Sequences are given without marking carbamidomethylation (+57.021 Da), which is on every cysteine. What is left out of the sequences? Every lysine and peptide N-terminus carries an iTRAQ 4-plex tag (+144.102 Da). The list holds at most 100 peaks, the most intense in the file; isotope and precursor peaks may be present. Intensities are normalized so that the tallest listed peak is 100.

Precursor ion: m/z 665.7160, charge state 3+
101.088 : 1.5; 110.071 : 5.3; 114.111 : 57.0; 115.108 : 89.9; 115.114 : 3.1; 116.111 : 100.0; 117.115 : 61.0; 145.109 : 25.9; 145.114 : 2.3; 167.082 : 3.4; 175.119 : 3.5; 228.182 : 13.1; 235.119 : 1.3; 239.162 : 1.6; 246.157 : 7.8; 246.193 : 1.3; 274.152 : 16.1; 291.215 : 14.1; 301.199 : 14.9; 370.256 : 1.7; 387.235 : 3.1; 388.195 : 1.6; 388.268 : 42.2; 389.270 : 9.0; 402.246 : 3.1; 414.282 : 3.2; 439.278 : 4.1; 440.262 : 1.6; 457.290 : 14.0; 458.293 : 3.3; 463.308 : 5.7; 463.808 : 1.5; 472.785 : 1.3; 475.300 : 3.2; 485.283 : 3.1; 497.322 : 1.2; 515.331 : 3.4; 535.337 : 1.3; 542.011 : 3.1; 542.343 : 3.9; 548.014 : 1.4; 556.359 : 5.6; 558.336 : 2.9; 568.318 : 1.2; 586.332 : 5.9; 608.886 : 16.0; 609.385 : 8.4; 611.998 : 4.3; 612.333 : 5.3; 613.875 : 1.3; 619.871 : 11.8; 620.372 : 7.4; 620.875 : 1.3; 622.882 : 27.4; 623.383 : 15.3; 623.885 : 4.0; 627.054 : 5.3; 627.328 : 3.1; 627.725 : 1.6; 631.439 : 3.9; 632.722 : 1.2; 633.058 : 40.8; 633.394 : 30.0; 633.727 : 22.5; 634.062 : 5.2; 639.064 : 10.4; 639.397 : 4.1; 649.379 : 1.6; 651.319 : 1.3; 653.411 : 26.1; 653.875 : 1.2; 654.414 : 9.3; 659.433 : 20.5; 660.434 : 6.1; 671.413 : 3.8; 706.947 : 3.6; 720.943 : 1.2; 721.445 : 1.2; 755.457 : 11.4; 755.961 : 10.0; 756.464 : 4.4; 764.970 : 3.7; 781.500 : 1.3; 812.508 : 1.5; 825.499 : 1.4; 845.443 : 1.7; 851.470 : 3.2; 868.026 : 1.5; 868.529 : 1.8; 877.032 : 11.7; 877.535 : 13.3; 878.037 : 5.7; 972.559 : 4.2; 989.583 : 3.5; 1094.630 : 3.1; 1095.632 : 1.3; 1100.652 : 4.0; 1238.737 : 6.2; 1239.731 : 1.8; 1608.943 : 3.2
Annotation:
291.215	y1 +K
388.268	y2 +P
274.152	b1 +E
387.235	b2 +I
659.433	b3 +K
972.559	b6 +PSE
622.882	b7 2+ +K
671.413	b8 2+ +P
720.943	b9 2+ +V
370.256	y2-H2O
457.290	y3-H3PO4
556.359	y4-H3PO4
653.411	y5-H3PO4
463.308	y6-H3PO4 2+
1238.737	y9-H3PO4
619.871	y9-H3PO4 2+
812.508	y11-H3PO4 2+
613.875	b7-H2O 2+
755.457	b10-H3PO4 2+
246.157	a1
631.439	a3
633.058	precursor-H3PO4 3+
402.246	int(EK)
586.332	int(KPSE)
145.109	whole tag
114.111	reporter
115.108	reporter
115.114	reporter
116.111	reporter
117.115	reporter
389.270	y2 isotope
458.293	y3-H3PO4 isotope
463.808	y6-H3PO4 2+ isotope
620.372	y9-H3PO4 2+ isotope
620.875	y9-H3PO4 2+ 2nd isotope
623.383	b7 2+ isotope
623.885	b7 2+ 2nd isotope
633.394	precursor-H3PO4 3+ isotope
633.727	precursor-H3PO4 3+ 2nd isotope
634.062	precursor-H3PO4 3+ 3rd isotope
654.414	y5-H3PO4 isotope
660.434	b3 isotope
721.445	b9 2+ isotope
755.961	b10-H3PO4 2+ isotope
756.464	b10-H3PO4 2+ 2nd isotope
1239.731	y9-H3PO4 isotope
Top candidate: EIKPSEKPVS(ph)PK
How sure: 99%
Other contenders: none
Chemical formula: C76[13C]12H152N19[15N]4O26P
Precursor mass error: -1.9 ppm
Bond coverage: 9 of 11
Measured neutral mass: 1994.126 Da

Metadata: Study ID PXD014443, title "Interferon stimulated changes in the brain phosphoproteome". Material from Mus musculus was analysed. The sample: material: primary astrocytes; extract: singly phosphorylated peptides; fraction: 2. The digest was prepared with trypsin. MS used: Q Exactive.